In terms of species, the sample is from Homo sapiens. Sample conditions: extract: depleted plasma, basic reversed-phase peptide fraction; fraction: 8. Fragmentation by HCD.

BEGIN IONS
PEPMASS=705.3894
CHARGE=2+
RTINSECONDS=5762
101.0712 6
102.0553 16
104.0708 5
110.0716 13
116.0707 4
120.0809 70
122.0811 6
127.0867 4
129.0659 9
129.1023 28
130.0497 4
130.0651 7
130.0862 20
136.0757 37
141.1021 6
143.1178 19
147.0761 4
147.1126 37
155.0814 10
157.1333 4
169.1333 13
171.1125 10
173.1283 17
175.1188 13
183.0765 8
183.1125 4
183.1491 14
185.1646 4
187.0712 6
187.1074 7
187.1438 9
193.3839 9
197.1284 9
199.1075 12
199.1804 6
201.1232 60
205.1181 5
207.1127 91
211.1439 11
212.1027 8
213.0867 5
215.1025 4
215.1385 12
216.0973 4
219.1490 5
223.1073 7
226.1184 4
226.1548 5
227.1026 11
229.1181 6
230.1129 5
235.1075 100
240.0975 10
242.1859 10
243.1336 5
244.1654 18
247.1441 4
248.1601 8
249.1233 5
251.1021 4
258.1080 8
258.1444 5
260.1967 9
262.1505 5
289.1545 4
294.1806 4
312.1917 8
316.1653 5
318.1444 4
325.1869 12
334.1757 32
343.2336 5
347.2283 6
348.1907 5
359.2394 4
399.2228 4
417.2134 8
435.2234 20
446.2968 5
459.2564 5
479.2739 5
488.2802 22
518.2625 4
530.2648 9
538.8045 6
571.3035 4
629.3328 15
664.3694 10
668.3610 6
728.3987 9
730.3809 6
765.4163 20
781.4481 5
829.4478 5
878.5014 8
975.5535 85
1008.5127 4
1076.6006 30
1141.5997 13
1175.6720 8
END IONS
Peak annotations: 147.1126 = y1 +K, 248.1601 = y2 +T, 347.2283 = y3 +V, 446.2968 = y4 +V, 664.3694 = y6 +SM, 765.4163 = y7 +T, 878.5014 = y8 +L, 975.5535 = y9 +P, 488.2802 = y9(2+), 1076.6006 = y10 +T, 538.8045 = y10(2+), 1175.6720 = y11 +V, 235.1075 = b2 +SF, 334.1757 = b3 +V, 435.2234 = b4 +T, 129.1023 = y1-H2O, 130.0862 = y1-NH3, 479.2739 = y9-H2O(2+), 316.1653 = b3-H2O, 417.2134 = b4-H2O, 728.3987 = b7-H2O, 207.1127 = a2, 171.1125 = internal TP-CO, 173.1283 = internal VT-CO, 183.1125 = internal VT-H2O, 183.1491 = internal PL-CO, 187.1438 = internal LT-CO, 197.1284 = internal LT-H2O, 199.1075 = internal TP, 201.1232 = internal VT, 211.1439 = internal PL, 215.1385 = internal LT, 219.1490 = internal FV-CO, 247.1441 = internal FV, 294.1806 = internal TPL-H2O, 312.1917 = internal TPL, 348.1907 = internal FVT, 399.2228 = internal PLTS, 530.2648 = internal PLTSM, 629.3328 = internal PLTSMV, 120.0809 = immonium F
Top candidate: SFVTPLTSMVVTK
Confidence: 99%
Lower-ranked matches: n/a
PTMs: none; Molecular formula: C64H108N14O19S; Calculated monoisotopic mass: 1408.7636 Da; Precursor error: +0.5 ppm; Taxon: Homo sapiens; Observed mass: 1408.764 Da